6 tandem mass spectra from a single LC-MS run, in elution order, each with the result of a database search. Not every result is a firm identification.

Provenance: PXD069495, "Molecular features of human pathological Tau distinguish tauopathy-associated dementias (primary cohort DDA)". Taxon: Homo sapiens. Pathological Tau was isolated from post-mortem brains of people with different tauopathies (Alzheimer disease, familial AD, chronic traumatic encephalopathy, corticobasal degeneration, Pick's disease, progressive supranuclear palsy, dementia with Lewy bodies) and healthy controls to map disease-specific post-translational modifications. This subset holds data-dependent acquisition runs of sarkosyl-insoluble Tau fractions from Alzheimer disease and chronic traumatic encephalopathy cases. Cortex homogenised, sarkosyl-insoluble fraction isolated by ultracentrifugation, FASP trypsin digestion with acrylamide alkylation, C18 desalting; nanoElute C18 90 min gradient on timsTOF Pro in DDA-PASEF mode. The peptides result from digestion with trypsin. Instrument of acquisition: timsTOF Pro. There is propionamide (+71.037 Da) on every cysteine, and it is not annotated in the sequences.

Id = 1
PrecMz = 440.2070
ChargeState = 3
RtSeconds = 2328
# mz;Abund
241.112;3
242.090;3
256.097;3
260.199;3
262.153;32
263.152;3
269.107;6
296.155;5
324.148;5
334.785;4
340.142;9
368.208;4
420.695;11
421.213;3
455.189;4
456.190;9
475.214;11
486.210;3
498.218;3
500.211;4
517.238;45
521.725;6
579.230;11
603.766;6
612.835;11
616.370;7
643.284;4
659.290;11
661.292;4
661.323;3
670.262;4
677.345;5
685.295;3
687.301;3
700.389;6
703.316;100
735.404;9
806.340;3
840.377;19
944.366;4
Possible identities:
1) IYAMHWGT[-18.0106]DSR: 55%
2) IYAMHWGTD[-18.0106]SR: 35%
Annotation (first sequence):
241.112 int. MH-CO
262.153 y2
269.107 int. MH
324.148 int. HW
340.142 int. AMH
420.695 y7(2+)
455.189 int. MHW
486.210 y8(2+)
500.211 y5-NH3
517.238 y5
521.725 y9(2+)
685.295 y6-H2O
703.316 y6
840.377 y7

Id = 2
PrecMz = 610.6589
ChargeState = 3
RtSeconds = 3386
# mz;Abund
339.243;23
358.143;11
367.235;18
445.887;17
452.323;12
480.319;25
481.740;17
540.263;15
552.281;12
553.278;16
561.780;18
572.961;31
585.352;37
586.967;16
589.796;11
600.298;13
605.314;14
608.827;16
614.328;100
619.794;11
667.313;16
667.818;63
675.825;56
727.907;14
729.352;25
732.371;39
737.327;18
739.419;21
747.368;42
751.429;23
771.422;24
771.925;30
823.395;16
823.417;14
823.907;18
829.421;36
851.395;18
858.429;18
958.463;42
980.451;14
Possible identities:
1) LVT[-18.0106]AIGDVVNHDPAVGDR: 35%
Annotation:
339.243 a4
367.235 b4
452.323 a5
480.319 b5
540.263 y10(2+)
572.961 y17(3+)
589.796 y11(2+)
600.298 b12-NH3(2+)
608.827 b12(2+)
614.328 y6
667.313 y13-NH3(2+)
675.825 y13(2+)
729.352 y7
732.371 y14(2+)
751.429 b8
980.451 y9

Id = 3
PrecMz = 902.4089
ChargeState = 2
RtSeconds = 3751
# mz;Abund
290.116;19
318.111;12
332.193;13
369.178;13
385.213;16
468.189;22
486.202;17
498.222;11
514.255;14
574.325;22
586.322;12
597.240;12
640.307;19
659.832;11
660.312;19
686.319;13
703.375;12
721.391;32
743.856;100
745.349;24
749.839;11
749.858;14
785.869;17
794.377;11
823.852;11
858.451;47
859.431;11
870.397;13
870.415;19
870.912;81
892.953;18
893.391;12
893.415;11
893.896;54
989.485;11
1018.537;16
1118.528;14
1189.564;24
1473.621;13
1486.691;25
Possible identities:
1) [+27.9949]-GMTPAEAEMHFLENAK: 80%
Annotation:
290.116 a3
318.111 b3
332.193 y3
369.178 int. PAEA
468.189 b5-H2O
486.202 b5
498.222 int. PAEAE
574.325 y5
597.240 b6-H2O
686.319 y12-H2O(2+)
703.375 y6-H2O
721.391 y6
743.856 y13(2+)
785.869 y14-NH3(2+)
794.377 y14(2+)
858.451 y7
893.391 p-H2O(2+)
893.896 p-NH3(2+)
989.485 y8
1118.528 y9
1189.564 y10
1486.691 y13

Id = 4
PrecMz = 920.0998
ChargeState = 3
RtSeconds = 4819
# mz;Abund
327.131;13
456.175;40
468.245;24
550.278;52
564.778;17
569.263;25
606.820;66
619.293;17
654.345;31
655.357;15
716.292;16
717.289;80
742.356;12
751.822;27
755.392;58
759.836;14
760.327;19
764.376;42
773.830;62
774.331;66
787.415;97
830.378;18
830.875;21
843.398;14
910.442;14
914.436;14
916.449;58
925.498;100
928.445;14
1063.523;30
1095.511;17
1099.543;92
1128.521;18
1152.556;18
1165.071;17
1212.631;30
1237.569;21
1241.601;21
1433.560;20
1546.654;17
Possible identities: none found

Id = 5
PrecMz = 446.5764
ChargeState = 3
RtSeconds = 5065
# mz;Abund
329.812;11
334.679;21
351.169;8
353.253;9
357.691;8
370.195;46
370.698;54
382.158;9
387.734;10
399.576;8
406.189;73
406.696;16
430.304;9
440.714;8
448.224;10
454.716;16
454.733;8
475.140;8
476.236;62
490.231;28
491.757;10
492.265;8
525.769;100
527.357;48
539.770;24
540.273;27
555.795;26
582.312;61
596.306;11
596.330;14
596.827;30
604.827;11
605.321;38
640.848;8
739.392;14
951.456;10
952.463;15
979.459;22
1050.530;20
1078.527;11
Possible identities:
1) GAVLFGLDPAVIK with a calcium ion in place of two protons (+37.947 Da); the site is not settled: 90%
Annotation:
430.304 y4
527.357 y5
555.795 y10(2+)
596.330 y11-H2O(2+)
596.827 y11-NH3(2+)
640.848 y12(2+)
979.459 b10
1050.530 a11
1078.527 b11

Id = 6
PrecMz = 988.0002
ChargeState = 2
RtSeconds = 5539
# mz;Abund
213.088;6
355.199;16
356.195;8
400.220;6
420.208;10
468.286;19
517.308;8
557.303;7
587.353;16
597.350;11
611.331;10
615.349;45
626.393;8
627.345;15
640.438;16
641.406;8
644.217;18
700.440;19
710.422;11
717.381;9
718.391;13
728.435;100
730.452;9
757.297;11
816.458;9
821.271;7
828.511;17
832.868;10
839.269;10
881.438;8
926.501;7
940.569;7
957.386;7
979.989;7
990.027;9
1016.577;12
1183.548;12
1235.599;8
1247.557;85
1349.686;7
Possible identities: unassigned